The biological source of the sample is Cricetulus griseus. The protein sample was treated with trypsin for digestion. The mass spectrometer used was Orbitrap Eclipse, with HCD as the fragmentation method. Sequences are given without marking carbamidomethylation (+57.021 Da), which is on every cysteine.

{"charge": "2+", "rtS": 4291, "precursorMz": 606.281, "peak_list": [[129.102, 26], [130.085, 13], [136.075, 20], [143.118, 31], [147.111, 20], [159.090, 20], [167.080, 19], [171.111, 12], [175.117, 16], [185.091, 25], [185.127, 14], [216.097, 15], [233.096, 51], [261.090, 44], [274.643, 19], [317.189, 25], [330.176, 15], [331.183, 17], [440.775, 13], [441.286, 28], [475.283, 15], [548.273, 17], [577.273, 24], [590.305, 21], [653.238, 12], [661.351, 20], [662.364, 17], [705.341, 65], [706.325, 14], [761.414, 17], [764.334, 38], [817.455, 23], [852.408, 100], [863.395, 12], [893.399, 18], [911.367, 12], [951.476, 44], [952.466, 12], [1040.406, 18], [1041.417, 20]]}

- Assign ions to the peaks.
  y7+: 852.408
y6+: 705.341
a2+: 233.096
b2+: 261.090
y8+: 951.476
y1-H2O+: 129.102
y1+: 147.111
y4+: 475.283
y1-NH3+: 130.085

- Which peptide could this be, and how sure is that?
    EMVFDDTNLK | 99%

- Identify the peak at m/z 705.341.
  The peak at m/z 705.341 is assigned to y6+, which represents the last 6 residues (DDTNLK), charge 1+.

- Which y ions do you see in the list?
  y1, y4, y6, y7 and y8.